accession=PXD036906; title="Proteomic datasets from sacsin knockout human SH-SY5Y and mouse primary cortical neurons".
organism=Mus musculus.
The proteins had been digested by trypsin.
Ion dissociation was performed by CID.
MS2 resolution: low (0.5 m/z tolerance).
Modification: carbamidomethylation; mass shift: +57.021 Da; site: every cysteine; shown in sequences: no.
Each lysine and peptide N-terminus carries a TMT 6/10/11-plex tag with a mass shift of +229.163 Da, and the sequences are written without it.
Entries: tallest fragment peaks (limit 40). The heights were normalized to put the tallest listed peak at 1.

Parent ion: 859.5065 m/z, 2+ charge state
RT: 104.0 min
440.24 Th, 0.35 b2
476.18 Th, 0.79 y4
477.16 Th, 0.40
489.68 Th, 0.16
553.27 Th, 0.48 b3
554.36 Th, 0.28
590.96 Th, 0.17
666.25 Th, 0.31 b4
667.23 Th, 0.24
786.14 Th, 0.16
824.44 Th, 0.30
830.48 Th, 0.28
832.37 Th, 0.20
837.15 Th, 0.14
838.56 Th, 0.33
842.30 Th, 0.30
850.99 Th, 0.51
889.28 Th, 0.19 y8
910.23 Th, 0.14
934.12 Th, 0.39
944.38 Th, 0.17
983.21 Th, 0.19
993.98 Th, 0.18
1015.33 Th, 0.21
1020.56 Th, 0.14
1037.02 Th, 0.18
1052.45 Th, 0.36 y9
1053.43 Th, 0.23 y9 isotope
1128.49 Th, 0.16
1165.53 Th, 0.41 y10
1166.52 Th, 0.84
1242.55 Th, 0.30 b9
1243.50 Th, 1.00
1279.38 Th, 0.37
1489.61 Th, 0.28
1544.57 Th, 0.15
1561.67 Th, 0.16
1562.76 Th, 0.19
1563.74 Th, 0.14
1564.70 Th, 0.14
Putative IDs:
- PLIIYNAIDSLTR - almost certain, 99%
Modifications: only the fixed ones | Chemical formula: C76[13C]4H133N18[15N]O22 | Theoretical neutral mass: 1716.9977 Da | Precursor error: +0.4 ppm | Matched intensity: 29% | Cleavages seen: 5 of 12 | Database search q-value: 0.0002 | Source protein: Guanine nucleotide-binding protein G(z) subunit alpha (Gnaz, O70443) | Residues: 71-83 | Taxon: Mus musculus | Observed mass: 1716.998 Da | Order not fixed by the main ion series: P1-L2, N6-D9, S10-R13